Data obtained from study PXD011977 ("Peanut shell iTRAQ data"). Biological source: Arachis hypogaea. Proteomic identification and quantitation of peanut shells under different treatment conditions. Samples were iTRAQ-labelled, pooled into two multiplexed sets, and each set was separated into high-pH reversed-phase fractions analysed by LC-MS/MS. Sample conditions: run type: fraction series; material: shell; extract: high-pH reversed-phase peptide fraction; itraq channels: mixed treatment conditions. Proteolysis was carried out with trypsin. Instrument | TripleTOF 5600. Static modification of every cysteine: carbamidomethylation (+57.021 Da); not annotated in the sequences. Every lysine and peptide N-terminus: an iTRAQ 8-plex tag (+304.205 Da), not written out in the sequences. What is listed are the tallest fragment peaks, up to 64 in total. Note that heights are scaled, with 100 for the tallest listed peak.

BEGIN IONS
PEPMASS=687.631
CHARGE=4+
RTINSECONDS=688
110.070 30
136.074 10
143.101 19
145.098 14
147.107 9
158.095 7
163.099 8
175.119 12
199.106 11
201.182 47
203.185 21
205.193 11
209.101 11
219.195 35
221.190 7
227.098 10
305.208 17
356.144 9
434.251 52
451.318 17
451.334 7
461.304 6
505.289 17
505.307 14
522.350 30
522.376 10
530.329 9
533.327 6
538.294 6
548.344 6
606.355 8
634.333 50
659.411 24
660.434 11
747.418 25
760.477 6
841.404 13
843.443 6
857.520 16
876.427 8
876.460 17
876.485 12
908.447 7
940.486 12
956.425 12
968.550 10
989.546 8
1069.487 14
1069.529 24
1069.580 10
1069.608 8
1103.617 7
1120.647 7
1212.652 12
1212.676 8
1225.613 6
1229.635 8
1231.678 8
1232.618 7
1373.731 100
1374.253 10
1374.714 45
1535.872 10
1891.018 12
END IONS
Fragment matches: 110.070 -> H immonium; 356.144 -> PEE internal; 434.251 -> b1; 451.318 -> y1; 505.289 -> b2; 522.350 -> y2; 634.333 -> b3; 659.411 -> y3; 660.434 -> INK internal; 747.418 -> b4; 857.520 -> y5; 876.460 -> b5; 968.550 -> y6-H2O; 989.546 -> b6; 1212.652 -> y8; 1535.872 -> b8; 1891.018 -> b11
Candidate: EAEIEINKPEEPTHAK
Probability: 0.99
Mods: only the fixed ones | Chemical formula: C100[13C]21H199N30[15N]3O38 | Matched intensity: 35% | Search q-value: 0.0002 | Protein match: Uncharacterized protein (Ahy_A09g045038, A0A445BLD8) | Protein positions: 627-642 | Taxon: Arachis hypogaea | Neutral mass: 2746.495 Da